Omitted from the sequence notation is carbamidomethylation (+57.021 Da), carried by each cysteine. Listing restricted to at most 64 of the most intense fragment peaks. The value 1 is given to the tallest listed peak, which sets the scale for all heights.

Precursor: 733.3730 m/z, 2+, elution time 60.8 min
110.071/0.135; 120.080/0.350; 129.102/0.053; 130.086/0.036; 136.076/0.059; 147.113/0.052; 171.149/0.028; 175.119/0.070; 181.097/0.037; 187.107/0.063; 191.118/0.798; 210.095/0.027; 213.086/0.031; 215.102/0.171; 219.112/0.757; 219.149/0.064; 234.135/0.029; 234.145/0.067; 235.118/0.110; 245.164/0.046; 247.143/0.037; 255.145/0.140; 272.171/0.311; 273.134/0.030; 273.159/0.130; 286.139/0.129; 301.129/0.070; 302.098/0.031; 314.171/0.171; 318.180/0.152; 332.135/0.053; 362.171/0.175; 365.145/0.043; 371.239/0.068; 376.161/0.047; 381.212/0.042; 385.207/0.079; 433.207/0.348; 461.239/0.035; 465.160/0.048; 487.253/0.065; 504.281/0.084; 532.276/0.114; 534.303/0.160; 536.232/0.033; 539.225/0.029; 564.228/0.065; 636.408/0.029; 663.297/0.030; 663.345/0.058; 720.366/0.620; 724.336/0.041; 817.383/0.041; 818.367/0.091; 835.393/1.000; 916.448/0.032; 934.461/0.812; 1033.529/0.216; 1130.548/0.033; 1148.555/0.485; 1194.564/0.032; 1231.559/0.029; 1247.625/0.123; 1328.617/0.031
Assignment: AFVDVVN[Deamidated]GEYVPR - high, 99%
Modifications: deamidation on N7
Monoisotopic mass: 1464.7249 Da
Mass error: +4.5 ppm
Cleavages seen: 11 of 12
From protein: Unconventional prefoldin RPB5 interactor 1 (URI1, O94763)
Protein positions: 394-406
Neutral mass: 1464.731 Da
Matched peaks: 120.080 -> imm F; 136.076 -> imm Y; 175.119 -> y1; 187.107 -> internal VD-CO; 191.118 -> a2; 215.102 -> internal VD; 219.112 -> b2; 219.149 -> internal FV-CO; 247.143 -> internal FV; 255.145 -> y2-NH3; 272.171 -> y2; 302.098 -> internal N[Deamidated]GE; 314.171 -> internal VDV; 318.180 -> b3; 362.171 -> internal FVD; 371.239 -> y3; 433.207 -> b4; 461.239 -> internal FVDV; 465.160 -> internal N[Deamidated]GEY; 504.281 -> a5; 532.276 -> b5; 534.303 -> y4; 663.345 -> y5; 720.366 -> y6; 817.383 -> y7-H2O; 818.367 -> y7-NH3; 835.393 -> y7; 916.448 -> y8-H2O; 934.461 -> y8; 1033.529 -> y9; 1130.548 -> y10-H2O; 1148.555 -> y10; 1194.564 -> b11; 1247.625 -> y11

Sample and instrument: Derived from Homo sapiens. The enzyme used for digestion was trypsin. Fragment ions were generated by HCD.